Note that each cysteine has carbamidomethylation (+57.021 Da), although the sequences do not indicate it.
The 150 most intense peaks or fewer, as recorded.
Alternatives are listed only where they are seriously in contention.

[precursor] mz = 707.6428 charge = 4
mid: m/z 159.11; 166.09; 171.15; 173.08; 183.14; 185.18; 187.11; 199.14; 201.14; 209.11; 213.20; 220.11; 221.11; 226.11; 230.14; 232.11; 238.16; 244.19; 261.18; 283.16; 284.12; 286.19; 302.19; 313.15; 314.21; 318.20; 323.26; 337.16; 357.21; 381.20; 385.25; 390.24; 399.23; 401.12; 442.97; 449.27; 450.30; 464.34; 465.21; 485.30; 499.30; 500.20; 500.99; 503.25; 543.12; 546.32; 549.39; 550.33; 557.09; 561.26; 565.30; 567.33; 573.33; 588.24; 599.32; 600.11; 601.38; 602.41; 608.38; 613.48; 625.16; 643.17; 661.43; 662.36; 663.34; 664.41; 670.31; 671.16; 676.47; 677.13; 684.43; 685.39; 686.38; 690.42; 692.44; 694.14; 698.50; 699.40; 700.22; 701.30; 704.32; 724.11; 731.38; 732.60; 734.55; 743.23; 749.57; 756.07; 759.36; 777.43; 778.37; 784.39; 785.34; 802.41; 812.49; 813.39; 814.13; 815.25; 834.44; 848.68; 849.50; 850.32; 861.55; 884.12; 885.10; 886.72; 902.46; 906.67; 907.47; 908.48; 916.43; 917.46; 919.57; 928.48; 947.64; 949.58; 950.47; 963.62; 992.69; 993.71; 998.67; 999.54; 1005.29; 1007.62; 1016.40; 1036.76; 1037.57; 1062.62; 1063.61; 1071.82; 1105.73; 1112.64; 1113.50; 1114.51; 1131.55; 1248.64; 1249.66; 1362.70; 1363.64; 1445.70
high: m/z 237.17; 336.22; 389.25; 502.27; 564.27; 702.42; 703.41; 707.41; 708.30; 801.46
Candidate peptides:
  VHVIDPPKIILDGLDADNTVTVIAGNK (0.99)
Molecular formula: C126H211N33O40
Monoisotopic mass: 2826.5491 Da
Mass error: -2.5 ppm
Matched intensity: 40%
Bond coverage: 21 of 26
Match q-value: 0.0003
From protein: Myosin-binding protein C, slow-type (MYBPC1, Q00872)
Location: 516-542
Protein's organism: Homo sapiens
Neutral mass: 2826.542 Da
Order taken from the database: V1-H2, P7-I10, N26-K27
Fragment matches: 209.11 (a2); 237.17 (b2); 261.18 (y2); 318.20 (y3); 336.22 (b3); 389.25 (y4); 390.24 (y4 M+1); 449.27 (b4); 485.30 (y5-NH3); 502.27 (y5); 503.25 (y5 M+1); 546.32 (b5-H2O); 557.09 (b10++); 564.27 (b5); 565.30 (b5 M+1); 601.38 (y6); 602.41 (y6 M+1); 613.48 (b11++); 661.43 (b6); 671.16 (b12++); 684.43 (y7-H2O); 685.39 (y7-NH3); 699.40 (b13++); 702.42 (y7); 703.41 (y7 M+1); 756.07 (b14++); 801.46 (y8); 802.41 (y8 M+1); 813.39 (b15++); 902.46 (y9); 906.67 (b17++); 999.54 (b9 or y10-NH3); 1112.64 (b10); 1131.55 (y11)

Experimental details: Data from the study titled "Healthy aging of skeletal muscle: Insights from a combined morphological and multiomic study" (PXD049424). The analysed material came from Homo sapiens. Sample details: material: skeletal muscle biopsy; clinical group: healthy (no neuromuscular disorder); extract: whole tissue protein lysate, tryptic digest. Digestion enzyme: trypsin. Spectra from Orbitrap Fusion Lumos, fragmentation method HCD. Expect fragment mass errors of up to 0.5 m/z.